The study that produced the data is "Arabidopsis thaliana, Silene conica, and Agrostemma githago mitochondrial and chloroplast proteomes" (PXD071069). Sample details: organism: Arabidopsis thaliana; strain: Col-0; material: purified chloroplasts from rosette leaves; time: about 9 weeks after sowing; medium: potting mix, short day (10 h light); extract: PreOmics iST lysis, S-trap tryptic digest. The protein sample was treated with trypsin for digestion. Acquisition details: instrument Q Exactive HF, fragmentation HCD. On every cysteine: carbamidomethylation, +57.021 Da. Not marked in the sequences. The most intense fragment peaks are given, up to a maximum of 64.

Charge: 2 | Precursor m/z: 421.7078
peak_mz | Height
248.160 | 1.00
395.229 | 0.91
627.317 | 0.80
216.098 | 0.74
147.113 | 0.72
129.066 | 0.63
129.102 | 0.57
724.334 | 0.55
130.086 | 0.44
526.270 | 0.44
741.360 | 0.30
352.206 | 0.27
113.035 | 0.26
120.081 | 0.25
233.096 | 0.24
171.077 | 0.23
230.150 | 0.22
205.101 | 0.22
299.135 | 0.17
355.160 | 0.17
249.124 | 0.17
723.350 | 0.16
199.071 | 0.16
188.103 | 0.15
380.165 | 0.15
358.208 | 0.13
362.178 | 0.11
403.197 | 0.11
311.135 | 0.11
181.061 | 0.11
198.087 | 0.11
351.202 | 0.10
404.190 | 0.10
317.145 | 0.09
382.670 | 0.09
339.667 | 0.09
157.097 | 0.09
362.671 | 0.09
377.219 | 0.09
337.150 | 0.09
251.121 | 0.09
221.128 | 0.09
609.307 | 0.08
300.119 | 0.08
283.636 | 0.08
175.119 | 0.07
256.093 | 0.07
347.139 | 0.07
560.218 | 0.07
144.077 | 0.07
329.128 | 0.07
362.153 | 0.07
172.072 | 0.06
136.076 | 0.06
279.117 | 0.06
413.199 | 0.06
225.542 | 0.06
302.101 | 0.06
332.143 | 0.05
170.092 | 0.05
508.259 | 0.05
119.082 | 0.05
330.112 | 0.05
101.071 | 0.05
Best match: TNTMFTK - 99%
PTMs: none; Chemical formula: C36H59N9O12S; Monoisotopic mass: 841.4004 Da; Mass error: +0.8 ppm; Matched intensity: 73%; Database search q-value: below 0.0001; Neutral mass: 841.401 Da; Stretches of unproven order: none
Peak identities:
- imm. F, 120.08
- y1-H2O, 129.10
- y1-NH3, 130.09
- y1, 147.11
- a2, 188.10
- b2-H2O, 198.09
- b2-NH3, 199.07
- int(TM-CO), 205.10
- b2, 216.10
- int(FT-CO), 221.13
- y2-H2O, 230.15
- int(TM), 233.10
- y2, 248.16
- int(FT), 249.12
- int(MF-CO), 251.12
- int(MF), 279.12
- b3-H2O, 299.14
- b3-NH3, 300.12
- b3, 317.15
- int(NTM-H2O), 329.13
- int(NTM), 347.14
- int(TMF-H2O), 362.15
- y6-H2O++, 362.18
- y6-NH3++, 362.67
- y3-H2O, 377.22
- int(TMF), 380.17
- y3, 395.23
- parent-NH3++, 413.20
- y4-H2O, 508.26
- y4, 526.27
- y5-H2O, 609.31
- y5, 627.32
- y6-H2O, 723.35
- y6-NH3, 724.33
- y6, 741.36